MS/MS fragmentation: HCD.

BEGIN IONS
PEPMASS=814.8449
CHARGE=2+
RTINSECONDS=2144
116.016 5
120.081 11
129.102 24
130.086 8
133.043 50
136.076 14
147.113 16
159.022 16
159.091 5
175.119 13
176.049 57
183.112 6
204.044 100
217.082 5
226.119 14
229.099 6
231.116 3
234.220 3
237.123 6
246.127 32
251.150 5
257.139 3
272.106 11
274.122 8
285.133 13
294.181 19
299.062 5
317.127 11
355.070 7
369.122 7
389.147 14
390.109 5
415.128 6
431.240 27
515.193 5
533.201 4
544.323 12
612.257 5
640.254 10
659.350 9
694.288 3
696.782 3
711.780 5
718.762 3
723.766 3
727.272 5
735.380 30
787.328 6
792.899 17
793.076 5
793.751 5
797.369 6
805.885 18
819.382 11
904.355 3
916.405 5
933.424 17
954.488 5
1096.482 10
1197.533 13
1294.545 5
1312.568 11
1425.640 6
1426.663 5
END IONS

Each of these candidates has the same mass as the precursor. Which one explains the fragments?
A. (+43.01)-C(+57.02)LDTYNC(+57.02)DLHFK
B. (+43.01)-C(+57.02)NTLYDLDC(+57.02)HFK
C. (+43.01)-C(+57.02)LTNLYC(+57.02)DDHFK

The peptide is (+43.01)-C(+57.02)LDTYNC(+57.02)DLHFK (A). b and y ion matches: 14 for A, 6 for B and 7 for C.

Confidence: confident
Marked peaks: 120.081 Imm-F, 129.102 y1-H2O, 130.086 y1-NH3, 133.043 Imm-C(cam), 136.076 Imm-Y, 147.113 y1, 176.049 a1, 204.044 b1, 217.082 internal-DT, 251.150 internal-LH, 257.139 internal-HF-CO, 285.133 internal-HF, 294.181 y2, 317.127 b2, 389.147 internal-C(+57.02)DL, 390.109 internal-NC(+57.02)D, 431.240 y3, 515.193 b4-H2O, 533.201 b4, 544.323 y4, 659.350 y5, 819.382 y6, 916.405 y7-NH3, 933.424 y7, 1096.482 y8, 1197.533 y9, 1294.545 y10-H2O, 1312.568 y10, 1425.640 y11